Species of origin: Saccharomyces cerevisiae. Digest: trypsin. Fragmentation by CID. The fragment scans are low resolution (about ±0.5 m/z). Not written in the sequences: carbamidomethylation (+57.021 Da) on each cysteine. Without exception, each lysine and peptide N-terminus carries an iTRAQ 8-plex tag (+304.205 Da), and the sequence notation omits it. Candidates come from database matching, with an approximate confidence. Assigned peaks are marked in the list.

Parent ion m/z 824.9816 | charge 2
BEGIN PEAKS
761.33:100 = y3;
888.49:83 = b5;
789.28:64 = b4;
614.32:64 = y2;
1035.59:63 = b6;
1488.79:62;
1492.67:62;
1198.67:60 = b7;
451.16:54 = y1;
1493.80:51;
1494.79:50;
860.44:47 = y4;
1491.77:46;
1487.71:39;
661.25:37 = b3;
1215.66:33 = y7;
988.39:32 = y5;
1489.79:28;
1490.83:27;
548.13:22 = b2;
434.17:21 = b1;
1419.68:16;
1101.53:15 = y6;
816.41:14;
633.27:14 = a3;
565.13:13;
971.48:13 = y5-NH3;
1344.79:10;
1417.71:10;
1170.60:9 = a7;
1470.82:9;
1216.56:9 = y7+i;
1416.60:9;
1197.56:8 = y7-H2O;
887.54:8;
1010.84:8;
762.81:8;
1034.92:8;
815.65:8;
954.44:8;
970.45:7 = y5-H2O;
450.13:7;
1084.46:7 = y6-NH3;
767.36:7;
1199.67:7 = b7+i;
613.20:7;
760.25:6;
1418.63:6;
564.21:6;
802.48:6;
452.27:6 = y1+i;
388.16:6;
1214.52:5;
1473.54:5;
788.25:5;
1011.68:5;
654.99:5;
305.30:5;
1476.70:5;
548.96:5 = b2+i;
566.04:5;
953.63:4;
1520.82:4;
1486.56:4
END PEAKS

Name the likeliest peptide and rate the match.
1. ENLQVFYK | near certain, 99%